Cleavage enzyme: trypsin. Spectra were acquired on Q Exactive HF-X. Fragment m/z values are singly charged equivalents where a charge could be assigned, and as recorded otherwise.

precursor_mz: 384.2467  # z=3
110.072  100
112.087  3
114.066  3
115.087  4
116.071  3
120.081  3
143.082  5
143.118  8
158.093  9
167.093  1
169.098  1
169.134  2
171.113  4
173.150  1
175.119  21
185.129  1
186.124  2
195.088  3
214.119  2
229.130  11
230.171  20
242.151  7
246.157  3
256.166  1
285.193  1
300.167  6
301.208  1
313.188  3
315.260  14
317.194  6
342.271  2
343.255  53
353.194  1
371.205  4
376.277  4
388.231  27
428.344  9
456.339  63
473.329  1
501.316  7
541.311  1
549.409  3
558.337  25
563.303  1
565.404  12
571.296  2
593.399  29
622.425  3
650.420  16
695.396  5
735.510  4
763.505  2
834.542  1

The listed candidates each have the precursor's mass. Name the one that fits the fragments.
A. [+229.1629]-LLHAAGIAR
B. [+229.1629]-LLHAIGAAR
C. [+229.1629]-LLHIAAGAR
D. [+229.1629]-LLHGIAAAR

D, namely [+229.1629]-LLHGIAAAR.

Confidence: almost certain
Matched peaks: 110.072 -> Imm-H, 112.087 -> Imm-R-NH3, 115.087 -> internal AA-CO, 143.082 -> internal AA, 143.118 -> internal GI-CO, 158.093 -> y1-NH3+, 167.093 -> internal HG-CO, 171.113 -> internal GI, 175.119 -> y1+, 185.129 -> internal IA, 195.088 -> internal HG, 214.119 -> internal AAA, 229.130 -> y2-NH3+, 230.171 -> intact tag, 242.151 -> internal GIA, 246.157 -> y2+, 256.166 -> internal IAA, 300.167 -> y3-NH3+, 313.188 -> internal GIAA, 315.260 -> a1+, 317.194 -> y3+, 343.255 -> b1+, 371.205 -> y4-NH3+, 388.231 -> y4+, 428.344 -> a2+, 456.339 -> b2+, 501.316 -> y5+, 541.311 -> y6-NH3+, 558.337 -> y6+, 565.404 -> a3+, 593.399 -> b3+, 622.425 -> a4+, 650.420 -> b4+, 695.396 -> y7+, 735.510 -> a5+, 763.505 -> b5+, 834.542 -> b6+